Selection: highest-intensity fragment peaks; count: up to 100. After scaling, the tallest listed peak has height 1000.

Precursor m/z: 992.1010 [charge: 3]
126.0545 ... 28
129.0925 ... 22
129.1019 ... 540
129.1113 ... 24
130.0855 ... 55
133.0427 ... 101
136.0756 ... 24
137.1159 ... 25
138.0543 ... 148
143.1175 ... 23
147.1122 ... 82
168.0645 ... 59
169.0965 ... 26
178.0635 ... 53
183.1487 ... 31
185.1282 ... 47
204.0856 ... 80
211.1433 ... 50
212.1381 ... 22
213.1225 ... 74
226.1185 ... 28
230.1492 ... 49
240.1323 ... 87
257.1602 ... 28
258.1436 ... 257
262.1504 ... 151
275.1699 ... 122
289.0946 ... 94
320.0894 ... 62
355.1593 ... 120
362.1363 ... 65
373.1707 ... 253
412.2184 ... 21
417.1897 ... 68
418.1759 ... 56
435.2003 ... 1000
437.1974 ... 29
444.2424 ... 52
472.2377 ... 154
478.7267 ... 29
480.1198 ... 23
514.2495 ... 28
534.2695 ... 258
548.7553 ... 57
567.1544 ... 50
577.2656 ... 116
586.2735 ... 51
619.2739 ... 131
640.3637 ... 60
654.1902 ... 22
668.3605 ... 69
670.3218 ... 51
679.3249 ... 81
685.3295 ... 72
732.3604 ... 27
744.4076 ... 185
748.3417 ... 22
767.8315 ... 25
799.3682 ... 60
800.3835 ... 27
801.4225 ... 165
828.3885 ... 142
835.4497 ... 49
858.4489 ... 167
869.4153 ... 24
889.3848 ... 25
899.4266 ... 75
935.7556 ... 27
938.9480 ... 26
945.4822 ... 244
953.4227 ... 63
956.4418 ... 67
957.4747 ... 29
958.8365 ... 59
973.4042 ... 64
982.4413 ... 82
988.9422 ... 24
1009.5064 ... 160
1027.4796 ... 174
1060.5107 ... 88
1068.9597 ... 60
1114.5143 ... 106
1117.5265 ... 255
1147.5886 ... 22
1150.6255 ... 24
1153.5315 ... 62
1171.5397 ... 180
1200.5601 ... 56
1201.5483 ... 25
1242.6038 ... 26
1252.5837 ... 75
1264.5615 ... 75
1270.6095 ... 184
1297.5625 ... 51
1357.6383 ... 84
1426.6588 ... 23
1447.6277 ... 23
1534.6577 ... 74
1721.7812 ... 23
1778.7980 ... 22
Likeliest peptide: SSITDSM(+15.99)IC(+57.02)AGGAGASSC(+57.02)QGDSGGPLVC(+57.02)QK (90%)
Mods: oxidation on M7, carbamidomethylation on C9, carbamidomethylation on C18 and carbamidomethylation on C28; Bonds covered: 12 of 29; Source protein: Chymotrypsin-like protease CTRL-1 (CTRL, P40313); Taxon: Homo sapiens
Fragment ions:
147.1122,y1
275.1699,y2
435.2003,y3
534.2695,y4
744.4076,y6
801.4225,y7
858.4489,y8
945.4822,y9
1060.5107,y10
1117.5265,y11
1778.7980,y18
982.4413,y21^2
129.1019,y1-H2O
130.0855,y1-NH3
257.1602,y2-H2O
258.1436,y2-NH3
417.1897,y3-H2O
418.1759,y3-NH3
289.0946,internal C(+57.02)AG
133.0427,imm C(cam)

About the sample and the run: The biological source of the sample is Homo sapiens. Spectra were acquired by HCD fragmentation.